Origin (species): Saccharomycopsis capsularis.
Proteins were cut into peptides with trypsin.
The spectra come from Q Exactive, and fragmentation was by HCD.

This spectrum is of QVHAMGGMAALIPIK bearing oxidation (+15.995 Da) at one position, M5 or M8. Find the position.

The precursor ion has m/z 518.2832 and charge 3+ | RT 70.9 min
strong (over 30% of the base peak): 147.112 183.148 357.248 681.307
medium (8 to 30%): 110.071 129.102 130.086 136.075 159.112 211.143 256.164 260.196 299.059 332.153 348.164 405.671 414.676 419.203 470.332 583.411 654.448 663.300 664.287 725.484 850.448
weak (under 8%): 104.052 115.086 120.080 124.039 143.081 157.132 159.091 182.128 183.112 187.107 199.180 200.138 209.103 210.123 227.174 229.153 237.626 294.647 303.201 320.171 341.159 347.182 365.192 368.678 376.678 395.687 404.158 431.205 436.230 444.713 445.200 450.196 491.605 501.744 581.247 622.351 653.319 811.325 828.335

There is a fit between b7²⁺ at 341.159 and b7 at 681.307 and M8, and none between b7²⁺ at 341.159 and b7 at 681.307 and M5. Modified at M8: QVHAMGGM[Oxidation]AALIPIK.

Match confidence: 0.99
Fragment matches: 147.112: y1; 260.196: y2; 357.248: y3; 470.332: y4; 583.411: y5; 654.448: y6; 725.484: y7; 365.192: b3; 436.230: b4; 681.307: b7; 341.159: b7²⁺; 828.335: b8; 414.676: b8²⁺; 450.196: b9²⁺; 129.102: y1-H2O; 130.086: y1-NH3; 210.123: b2-H2O; 347.182: b3-H2O; 348.164: b3-NH3; 419.203: b4-NH3; 663.300: b7-H2O; 664.287: b7-NH3; 332.153: b7-H2O²⁺; 811.325: b8-NH3; 405.671: b8-H2O²⁺; 200.138: a2; 653.319: a7; 115.086: internal AA-CO; 143.081: internal AA; 183.148: internal IP-CO; 199.180: internal LI-CO; 209.103: internal HA; 211.143: internal IP; 227.174: internal LI; 256.164: internal AAL; 104.052: imm(M); 110.071: imm(H)